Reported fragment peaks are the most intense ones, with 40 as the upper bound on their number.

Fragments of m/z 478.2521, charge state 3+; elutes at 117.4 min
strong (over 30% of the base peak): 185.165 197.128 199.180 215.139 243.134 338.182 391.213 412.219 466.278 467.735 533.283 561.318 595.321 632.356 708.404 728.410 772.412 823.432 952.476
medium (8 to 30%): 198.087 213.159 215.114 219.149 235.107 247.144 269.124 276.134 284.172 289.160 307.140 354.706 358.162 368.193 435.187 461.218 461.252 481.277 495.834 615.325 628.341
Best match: GT[Dehydrated]GAVLEDLEKYR
Reliability: 0.80
Fragment annotation: 185.17 [int(VL-CO)] | 198.09 [b3] | 213.16 [int(VL)] | 215.14 [int(LE-CO)] | 243.13 [int(LE)] | 269.12 [b4] | 289.16 [y4-H2O++] | 338.18 [y2] | 354.71 [y5++] | 358.16 [int(LED)] | 368.19 [b5] | 412.22 [y6++] | 466.28 [y3] | 467.74 [y7-H2O++] | 481.28 [b6] | 533.28 [y8++] | 595.32 [y4] | 708.40 [y5] | 823.43 [y6] | 952.48 [y7]

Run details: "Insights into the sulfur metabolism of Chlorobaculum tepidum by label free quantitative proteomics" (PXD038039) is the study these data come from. Sampled organism(s): Chlorobaculum tepidum TLS. Label-free proteomics of the green sulfur bacterium Chlorobaculum tepidum at different metabolic states: sulfur production (10 h), start (20 h) and end (40 h) of sulfur consumption after incubation. Whole cell lysates and purified extracellular sulfur globules were analysed. Experimental condition: material: whole cell lysate; time: 40 hours post incubation. Cleaved with trypsin. Ion dissociation was performed by HCD.